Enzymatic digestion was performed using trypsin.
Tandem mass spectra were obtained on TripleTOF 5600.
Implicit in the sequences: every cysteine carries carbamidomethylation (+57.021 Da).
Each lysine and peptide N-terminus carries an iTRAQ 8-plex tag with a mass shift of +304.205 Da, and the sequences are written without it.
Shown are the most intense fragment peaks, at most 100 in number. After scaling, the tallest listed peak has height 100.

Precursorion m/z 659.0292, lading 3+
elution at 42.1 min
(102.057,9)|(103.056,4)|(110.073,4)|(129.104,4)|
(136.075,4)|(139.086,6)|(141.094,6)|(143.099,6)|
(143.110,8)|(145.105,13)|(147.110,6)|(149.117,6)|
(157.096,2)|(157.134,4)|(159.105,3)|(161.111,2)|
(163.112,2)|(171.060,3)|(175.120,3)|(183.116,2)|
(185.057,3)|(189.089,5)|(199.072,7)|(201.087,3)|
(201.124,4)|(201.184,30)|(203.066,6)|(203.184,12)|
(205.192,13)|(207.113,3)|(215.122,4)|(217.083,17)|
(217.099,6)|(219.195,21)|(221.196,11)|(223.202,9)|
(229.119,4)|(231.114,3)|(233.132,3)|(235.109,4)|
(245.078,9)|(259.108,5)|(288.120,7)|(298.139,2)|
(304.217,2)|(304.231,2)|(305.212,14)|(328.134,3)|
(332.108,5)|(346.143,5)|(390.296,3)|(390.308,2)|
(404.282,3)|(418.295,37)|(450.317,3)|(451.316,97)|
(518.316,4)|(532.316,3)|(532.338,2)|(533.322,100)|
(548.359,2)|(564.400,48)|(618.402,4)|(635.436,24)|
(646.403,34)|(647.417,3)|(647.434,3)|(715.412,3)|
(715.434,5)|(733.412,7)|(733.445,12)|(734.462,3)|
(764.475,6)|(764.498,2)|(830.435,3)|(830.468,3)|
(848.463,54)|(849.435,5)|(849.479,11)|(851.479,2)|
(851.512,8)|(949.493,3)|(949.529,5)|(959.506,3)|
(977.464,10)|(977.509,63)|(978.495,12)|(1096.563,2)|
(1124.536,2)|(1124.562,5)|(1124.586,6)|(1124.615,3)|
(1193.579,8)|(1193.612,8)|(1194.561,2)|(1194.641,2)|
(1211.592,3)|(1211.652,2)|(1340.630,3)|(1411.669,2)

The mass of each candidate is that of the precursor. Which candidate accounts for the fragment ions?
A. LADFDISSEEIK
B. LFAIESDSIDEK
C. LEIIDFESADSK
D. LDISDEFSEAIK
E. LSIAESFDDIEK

The answer is D, LDISDEFSEAIK. The b and y ions that match come to 4 for A, 2 for B, 2 for C, 15 for D and 3 for E.

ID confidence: near certain
Peak assignments: 199.072 (SE-H2O internal), 201.087 (EA internal), 201.124 (IS internal), 203.066 (SD internal), 217.083 (SE internal), 229.119 (DI internal), 245.078 (DE internal), 288.120 (SEA internal), 305.212 (intact tag), 332.108 (SDE internal), 390.296 (a1), 418.295 (b1), 451.316 (y1), 533.322 (b2), 564.400 (y2), 618.402 (a3), 635.436 (y3), 646.403 (b3), 715.434 (b4-H2O), 733.445 (b4), 764.475 (y4), 830.468 (b5-H2O), 848.463 (b5), 851.512 (y5), 959.506 (b6-H2O), 977.509 (b6), 1124.586 (b7), 1193.612 (b8-H2O), 1211.592 (b8), 1340.630 (b9), 1411.669 (b10)